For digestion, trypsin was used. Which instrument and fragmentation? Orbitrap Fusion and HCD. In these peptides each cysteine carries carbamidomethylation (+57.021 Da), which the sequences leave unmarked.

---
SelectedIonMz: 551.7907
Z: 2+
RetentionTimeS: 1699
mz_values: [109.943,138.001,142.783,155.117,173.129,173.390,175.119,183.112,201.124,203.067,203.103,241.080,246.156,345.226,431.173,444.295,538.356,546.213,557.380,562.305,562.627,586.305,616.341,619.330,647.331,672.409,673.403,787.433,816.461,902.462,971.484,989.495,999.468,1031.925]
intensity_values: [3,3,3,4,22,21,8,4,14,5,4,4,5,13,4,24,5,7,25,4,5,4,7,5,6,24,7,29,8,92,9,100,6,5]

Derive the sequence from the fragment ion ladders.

Precursor (2+) at m/z 551.7907: neutral mass 1101.567 Da.

y series read C-terminus first; origin at water plus a proton (19.018):
y1 175.119: +156.101 = R
y2 246.156: +71.037 = A
y3 345.226: +99.070 = V
y4 444.295: +99.069 = V
y5 557.380: +113.085 = L/I
y6 672.409: +115.029 = D
y7 787.433: +115.024 = D
y8 902.462: +115.029 = D
y9 989.495: +87.033 = S
Delta (MH+ - last y): 113.08 = L/I

b ladder, read from the N-terminal end, beginning with a proton (1.007):
b2 201.124: +200.117 = tentatively L/I + S, or T + V, order unknown
b4 431.173: +230.049 = maybe D + D
b5 546.213: +115.040 = D

The peptide that matches is LSDDDLVVAR, with a calculated mass of 1101.567 Da. Note that the steps do not separate L from I.

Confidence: 0.99
Peak identities:
175.119 y1
246.156 y2
345.226 y3
444.295 y4
557.380 y5
672.409 y6
787.433 y7
902.462 y8
989.495 y9
201.124 b2
431.173 b4
546.213 b5
971.484 y9-18
183.112 b2-18
173.129 a2
203.067 internal SD